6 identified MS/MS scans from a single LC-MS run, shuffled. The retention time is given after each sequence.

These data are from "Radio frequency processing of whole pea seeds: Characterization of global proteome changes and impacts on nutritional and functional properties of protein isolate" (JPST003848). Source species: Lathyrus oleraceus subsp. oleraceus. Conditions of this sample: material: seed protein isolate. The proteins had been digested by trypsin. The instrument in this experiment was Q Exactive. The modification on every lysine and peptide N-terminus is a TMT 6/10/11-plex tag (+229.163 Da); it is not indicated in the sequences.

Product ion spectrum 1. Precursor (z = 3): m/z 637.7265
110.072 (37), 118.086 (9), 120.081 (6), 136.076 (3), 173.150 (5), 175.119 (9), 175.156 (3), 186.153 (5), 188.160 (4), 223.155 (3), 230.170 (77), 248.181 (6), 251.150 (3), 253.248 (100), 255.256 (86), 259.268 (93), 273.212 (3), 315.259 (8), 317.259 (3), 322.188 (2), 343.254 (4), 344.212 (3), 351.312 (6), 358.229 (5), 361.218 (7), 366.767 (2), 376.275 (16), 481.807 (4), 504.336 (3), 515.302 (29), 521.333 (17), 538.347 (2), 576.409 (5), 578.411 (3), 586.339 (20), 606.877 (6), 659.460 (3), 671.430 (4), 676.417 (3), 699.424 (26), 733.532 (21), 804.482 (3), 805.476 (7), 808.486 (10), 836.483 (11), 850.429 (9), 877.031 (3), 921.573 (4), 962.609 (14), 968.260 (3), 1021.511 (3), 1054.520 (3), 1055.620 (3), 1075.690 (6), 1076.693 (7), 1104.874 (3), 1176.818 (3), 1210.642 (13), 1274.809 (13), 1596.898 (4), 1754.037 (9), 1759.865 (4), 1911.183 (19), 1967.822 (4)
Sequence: IGDALHIGGDKK
Assignment confidence: very high
Fragment assignments: y1 +K = 376.28; y2 +K = 733.53; y5 +GGD = 962.61; y5²⁺ = 481.81; y6 +I = 1075.69; y6²⁺ = 538.35; y7²⁺ +H = 606.88; b1 +I = 343.25; b3 +GD = 515.30; b4 +A = 586.34; b5 +L = 699.42; b6 +H = 836.48; a1 = 315.26; a5 = 671.43; a6 = 808.49; int(ALH) = 322.19; imm(H) = 110.07; cleaved tag = 230.17; y6 iso1 = 1076.69
Eluted at 46.7 min

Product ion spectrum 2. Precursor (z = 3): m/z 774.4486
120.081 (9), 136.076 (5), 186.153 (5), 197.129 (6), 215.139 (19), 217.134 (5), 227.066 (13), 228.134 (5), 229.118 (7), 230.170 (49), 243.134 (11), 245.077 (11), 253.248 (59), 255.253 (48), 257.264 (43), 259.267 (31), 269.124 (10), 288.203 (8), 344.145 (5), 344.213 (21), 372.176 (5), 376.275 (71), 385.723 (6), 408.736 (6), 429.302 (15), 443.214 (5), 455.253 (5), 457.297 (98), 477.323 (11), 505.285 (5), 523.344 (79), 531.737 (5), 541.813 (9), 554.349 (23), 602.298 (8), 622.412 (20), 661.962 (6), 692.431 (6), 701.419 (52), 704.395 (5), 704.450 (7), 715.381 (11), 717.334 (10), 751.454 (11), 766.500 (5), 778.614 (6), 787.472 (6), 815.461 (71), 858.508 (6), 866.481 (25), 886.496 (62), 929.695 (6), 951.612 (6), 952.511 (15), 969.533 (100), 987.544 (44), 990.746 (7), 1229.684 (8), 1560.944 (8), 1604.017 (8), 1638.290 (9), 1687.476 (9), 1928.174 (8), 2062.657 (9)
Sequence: NLPFNATIELLDEVFK
Assignment confidence: very high
Fragment assignments: y1 +K = 376.28; y2 +F = 523.34; y3 +V = 622.41; y4 +E = 751.45; y5 +D = 866.48; b1 +N = 344.21; b2 +L = 457.30; b3 +P = 554.35; b4 +F = 701.42; b5 +N = 815.46; b6 +A = 886.50; b7 +T = 987.54; b7-H2O = 969.53; a2 = 429.30; a6 = 858.51; int(TI-H2O) = 197.13; int(TI) = 215.14; int(DE-H2O) = 227.07; int(LD) = 229.12; int(IE) = 243.13; int(DE) = 245.08; int(DEV) = 344.15; imm(F) = 120.08; cleaved tag = 230.17
Eluted at 104.7 min

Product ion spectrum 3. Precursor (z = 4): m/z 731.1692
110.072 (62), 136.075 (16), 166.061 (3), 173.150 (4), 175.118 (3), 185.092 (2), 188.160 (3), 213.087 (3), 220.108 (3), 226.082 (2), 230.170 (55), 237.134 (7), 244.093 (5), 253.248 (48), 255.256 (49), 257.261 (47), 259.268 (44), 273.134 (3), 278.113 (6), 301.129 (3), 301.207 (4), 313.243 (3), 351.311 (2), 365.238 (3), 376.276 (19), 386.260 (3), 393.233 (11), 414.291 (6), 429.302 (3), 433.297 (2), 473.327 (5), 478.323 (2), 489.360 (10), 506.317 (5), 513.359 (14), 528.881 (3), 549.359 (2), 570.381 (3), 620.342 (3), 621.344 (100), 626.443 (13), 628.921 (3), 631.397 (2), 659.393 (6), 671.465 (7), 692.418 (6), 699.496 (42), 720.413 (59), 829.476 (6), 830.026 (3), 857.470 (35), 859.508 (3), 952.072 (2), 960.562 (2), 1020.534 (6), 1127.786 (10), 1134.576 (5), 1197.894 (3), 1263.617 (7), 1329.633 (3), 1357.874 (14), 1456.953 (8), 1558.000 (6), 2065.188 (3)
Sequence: YIDVHYNETTVTEAKPLLK
Assignment confidence: very high
Fragment assignments: y1 +K = 376.28; y2 +L = 489.36; y4 +PL = 699.50; y5²⁺ +K = 528.88; y6 +A = 1127.79; y7²⁺ +E = 628.92; y8 +T = 1357.87; y9 +V = 1456.95; y10 +T = 1558.00; y11²⁺ +T = 830.03; y14 +YNE = 2065.19; b1 +Y = 393.23; b2 +I = 506.32; b3 +D = 621.34; b4 +V = 720.41; b5 +H = 857.47; b6 +Y = 1020.53; b7 +N = 1134.58; b8 +E = 1263.62; a1 = 365.24; a2 = 478.32; a4 = 692.42; a5 = 829.48; int(NE-H2O) = 226.08; int(VH) = 237.13; int(NE) = 244.09; int(HY-CO) = 273.13; int(YN) = 278.11; int(HY) = 301.13; int(AK) = 429.30; int(TEAK) = 659.39; imm(H) = 110.07; imm(Y) = 136.08; cleaved tag = 230.17
Eluted at 58.9 min

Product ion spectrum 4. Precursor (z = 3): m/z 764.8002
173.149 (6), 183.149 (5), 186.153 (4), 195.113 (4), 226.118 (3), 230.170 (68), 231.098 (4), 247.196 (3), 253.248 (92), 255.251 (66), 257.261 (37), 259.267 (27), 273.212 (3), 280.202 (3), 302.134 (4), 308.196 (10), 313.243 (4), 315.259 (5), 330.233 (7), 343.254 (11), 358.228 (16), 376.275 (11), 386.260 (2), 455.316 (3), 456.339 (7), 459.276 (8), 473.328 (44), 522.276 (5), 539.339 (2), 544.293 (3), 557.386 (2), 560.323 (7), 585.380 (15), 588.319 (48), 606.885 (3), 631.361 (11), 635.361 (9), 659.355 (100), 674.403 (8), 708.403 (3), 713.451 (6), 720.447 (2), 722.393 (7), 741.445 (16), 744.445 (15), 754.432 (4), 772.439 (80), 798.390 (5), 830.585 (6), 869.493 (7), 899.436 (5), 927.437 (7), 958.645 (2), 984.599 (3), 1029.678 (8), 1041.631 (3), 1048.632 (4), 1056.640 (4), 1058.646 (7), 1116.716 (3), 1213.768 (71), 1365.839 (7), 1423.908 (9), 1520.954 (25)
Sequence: QTEALPPIPSAQKPK
Assignment confidence: very high
Fragment assignments: y1 +K = 376.28; y2 +P = 473.33; y3 +K = 830.59; y4 +Q = 958.65; y5 +A = 1029.68; y6 +S = 1116.72; y7 +P = 1213.77; y9 +PI = 1423.91; y10 +P = 1520.95; b1 +Q = 358.23; b2 +T = 459.28; b3 +E = 588.32; b4 +A = 659.36; b5 +L = 772.44; b6 +P = 869.49; y2-H2O = 455.32; b5-H2O = 754.43; a1 = 330.23; a3 = 560.32; a4 = 631.36; a5 = 744.45; int(PP) = 195.11; int(TE) = 231.10; int(TEA) = 302.13; int(LPP) = 308.20; int(PSAQK) = 741.45; cleaved tag = 230.17
Eluted at 49.4 min

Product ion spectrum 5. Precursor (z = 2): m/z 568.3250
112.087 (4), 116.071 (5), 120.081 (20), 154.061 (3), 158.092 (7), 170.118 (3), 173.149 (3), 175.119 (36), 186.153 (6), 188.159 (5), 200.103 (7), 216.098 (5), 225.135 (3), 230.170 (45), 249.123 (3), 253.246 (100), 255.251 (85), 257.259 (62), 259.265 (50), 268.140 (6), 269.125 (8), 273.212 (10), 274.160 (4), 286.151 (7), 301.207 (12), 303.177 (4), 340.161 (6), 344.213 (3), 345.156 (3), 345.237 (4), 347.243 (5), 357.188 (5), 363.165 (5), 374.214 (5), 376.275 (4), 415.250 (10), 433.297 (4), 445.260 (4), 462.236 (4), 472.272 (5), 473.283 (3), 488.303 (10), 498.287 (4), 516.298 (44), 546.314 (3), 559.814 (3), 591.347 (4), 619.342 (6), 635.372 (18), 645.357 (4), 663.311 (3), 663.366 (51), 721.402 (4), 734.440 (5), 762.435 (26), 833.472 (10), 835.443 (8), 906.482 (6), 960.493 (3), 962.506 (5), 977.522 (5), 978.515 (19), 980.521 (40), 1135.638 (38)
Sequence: ANTFVAQR
Assignment confidence: very high
Fragment assignments: y1 +R = 175.12; y2 +Q = 303.18; y3 +A = 374.21; y4 +V = 473.28; y6 +TF = 721.40; y7 +N = 835.44; b1 +A = 301.21; b2 +N = 415.25; b3 +T = 516.30; b4 +F = 663.37; b5 +V = 762.44; b6 +A = 833.47; y1-NH3 = 158.09; y2-NH3 = 286.15; y3-NH3 = 357.19; b3-H2O = 498.29; b4-H2O = 645.36; a1 = 273.21; a3 = 488.30; a4 = 635.37; a5 = 734.44; p-NH3²⁺ = 559.81; p = 1135.64; int(NTF-H2O) = 345.16; int(NTF) = 363.17; int(NTFV) = 462.24; imm(R-NH3) = 112.09; imm(F) = 120.08; cleaved tag = 230.17
Eluted at 30.3 min

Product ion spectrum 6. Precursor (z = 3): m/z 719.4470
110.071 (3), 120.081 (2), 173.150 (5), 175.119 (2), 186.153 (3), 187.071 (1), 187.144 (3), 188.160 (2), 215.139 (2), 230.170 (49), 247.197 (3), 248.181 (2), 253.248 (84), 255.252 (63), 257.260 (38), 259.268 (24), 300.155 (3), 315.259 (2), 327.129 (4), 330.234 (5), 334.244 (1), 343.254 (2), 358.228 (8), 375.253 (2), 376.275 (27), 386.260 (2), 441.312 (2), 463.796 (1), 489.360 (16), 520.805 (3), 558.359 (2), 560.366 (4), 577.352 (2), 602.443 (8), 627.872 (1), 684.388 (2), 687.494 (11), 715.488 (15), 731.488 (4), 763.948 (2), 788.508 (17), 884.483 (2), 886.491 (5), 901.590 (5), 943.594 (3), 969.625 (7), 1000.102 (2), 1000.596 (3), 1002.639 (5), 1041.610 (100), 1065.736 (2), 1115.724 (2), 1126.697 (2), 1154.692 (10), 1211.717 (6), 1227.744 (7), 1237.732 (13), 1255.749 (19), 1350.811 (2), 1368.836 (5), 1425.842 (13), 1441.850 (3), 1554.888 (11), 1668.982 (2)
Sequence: QKPGGDITLGELLK
Assignment confidence: very high
Fragment assignments: y1 +K = 376.28; y2 +L = 489.36; y3 +L = 602.44; y4 +E = 731.49; y5 +G = 788.51; y6 +L = 901.59; y7 +T = 1002.64; y8 +I = 1115.72; y8²⁺ = 558.36; y12 = 1441.85; b1 +Q = 358.23; b2 +K = 715.49; b5²⁺ +PGG = 463.80; b6 +D = 1041.61; b7 +I = 1154.69; b8 +T = 1255.75; b9 +L = 1368.84; b10 +G = 1425.84; b11 +E = 1554.89; b8-H2O = 1237.73; b9-H2O = 1350.81; a1 = 330.23; a2 = 687.49; a7 = 1126.70; a8 = 1227.74; int(GE) = 187.07; int(IT-CO) = 187.14; int(IT) = 215.14; int(LGE) = 300.16; int(PGGD) = 327.13; cleaved tag = 230.17
Eluted at 61.5 min